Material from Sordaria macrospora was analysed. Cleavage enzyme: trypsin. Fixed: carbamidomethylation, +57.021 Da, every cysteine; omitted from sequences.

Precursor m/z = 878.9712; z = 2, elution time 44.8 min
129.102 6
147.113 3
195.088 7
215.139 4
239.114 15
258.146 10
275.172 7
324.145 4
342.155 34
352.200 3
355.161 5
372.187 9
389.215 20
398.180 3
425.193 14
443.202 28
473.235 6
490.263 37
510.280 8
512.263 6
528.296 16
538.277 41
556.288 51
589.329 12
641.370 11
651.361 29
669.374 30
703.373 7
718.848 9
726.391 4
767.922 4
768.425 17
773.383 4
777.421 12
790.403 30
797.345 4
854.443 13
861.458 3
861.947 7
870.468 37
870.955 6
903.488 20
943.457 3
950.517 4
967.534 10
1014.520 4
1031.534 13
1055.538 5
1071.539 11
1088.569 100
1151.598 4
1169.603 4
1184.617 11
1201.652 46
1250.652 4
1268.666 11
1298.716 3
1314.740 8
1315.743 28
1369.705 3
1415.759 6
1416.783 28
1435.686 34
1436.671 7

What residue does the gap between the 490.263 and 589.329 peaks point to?
Observed difference: 99.066. Matching residue: valine (V). Residue mass: 99.068.

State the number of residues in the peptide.
Number of residues: 16.

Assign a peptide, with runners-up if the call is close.
FGHTLIGQLSNVTNQK (confidence 99%)

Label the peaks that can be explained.
129.102 y1-H2O | 147.113 y1 | 195.088 GH internal | 215.139 TL internal | 239.114 HT internal | 258.146 y2-NH3 | 275.172 y2 | 324.145 b3-H2O | 342.155 b3 | 352.200 HTL internal | 372.187 y3-NH3 | 389.215 y3 | 425.193 b4-H2O | 443.202 b4 | 473.235 y4-NH3 | 490.263 y4 | 538.277 b5-H2O | 556.288 b5 | 589.329 y5 | 651.361 b6-H2O | 669.374 b6 | 703.373 y6 | 726.391 b7 | 767.922 y14-H2O++ | 773.383 y7-NH3 | 790.403 y7 | 854.443 b8 | 870.468 precursor-NH3++ | 903.488 y8 | 950.517 b9-NH3 | 967.534 b9 | 1014.520 y9-NH3 | 1031.534 y9 | 1071.539 y10-NH3 | 1088.569 y10 | 1151.598 b11-NH3 | 1184.617 y11-NH3 | 1201.652 y11 | 1250.652 b12-NH3 | 1314.740 y12

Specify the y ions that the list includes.
y1, y2, y3, y4, y5, y6, y7, y8, y9, y10, y11 and y12.

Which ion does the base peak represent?
At m/z 1088.569 the ion is y10, which denotes the last 10 residues (GQLSNVTNQK), charge 1+.

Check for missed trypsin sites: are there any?
The peptide contains none.

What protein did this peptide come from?
Glycine amidinotransferase, mitochondrial (SMACR_06919, A0A8S8ZS72), residues 250 to 265.